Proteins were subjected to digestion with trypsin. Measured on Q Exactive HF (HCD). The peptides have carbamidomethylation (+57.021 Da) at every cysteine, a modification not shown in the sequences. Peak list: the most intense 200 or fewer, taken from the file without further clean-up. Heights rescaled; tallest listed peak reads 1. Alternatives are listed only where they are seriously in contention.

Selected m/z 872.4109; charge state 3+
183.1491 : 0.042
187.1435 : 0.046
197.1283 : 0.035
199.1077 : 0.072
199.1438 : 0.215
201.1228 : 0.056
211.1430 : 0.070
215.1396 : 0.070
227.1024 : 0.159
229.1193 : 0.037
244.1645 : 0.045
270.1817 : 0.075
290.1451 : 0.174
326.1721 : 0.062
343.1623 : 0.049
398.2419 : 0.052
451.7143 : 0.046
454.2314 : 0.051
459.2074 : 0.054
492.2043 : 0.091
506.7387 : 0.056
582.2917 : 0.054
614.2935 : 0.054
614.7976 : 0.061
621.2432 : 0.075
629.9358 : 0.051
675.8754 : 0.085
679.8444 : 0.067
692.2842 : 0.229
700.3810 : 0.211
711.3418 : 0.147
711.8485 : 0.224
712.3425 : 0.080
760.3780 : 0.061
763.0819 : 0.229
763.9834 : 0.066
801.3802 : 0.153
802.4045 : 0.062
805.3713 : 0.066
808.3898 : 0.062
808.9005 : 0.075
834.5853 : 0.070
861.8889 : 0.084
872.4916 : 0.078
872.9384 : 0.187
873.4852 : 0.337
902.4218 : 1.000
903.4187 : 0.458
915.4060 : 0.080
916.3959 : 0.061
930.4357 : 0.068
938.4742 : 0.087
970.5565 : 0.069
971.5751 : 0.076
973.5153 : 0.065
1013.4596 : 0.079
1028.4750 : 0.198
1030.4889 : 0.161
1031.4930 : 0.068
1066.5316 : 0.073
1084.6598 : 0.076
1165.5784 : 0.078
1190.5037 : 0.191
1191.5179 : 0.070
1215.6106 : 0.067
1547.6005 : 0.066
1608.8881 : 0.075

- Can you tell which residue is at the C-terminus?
  Arginine, written R.

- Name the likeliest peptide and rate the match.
  VVAQPGPFTWDNLCQPLAESDDR
Estimated confidence: near certain, 99%

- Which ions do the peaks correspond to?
  internal-PL-CO: 183.1491
b2: 199.1438
internal-PL: 211.1430
b3: 270.1817
y2: 290.1451
internal-DNL: 343.1623
b4: 398.2419
y8²⁺: 451.7143
y4: 492.2043
y9-H2O²⁺: 506.7387
y5: 621.2432
y6: 692.2842
y7: 805.3713
y8: 902.4218
y8+i: 903.4187
y9-NH3: 1013.4596
y9: 1030.4889
y9+i: 1031.4930
b10-NH3: 1066.5316
y10: 1190.5037

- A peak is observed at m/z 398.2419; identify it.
  The annotation at m/z 398.2419 is b4, which stands for the first 4 residues (VVAQ), charge 1+.

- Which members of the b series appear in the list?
  b2, b3 and b4.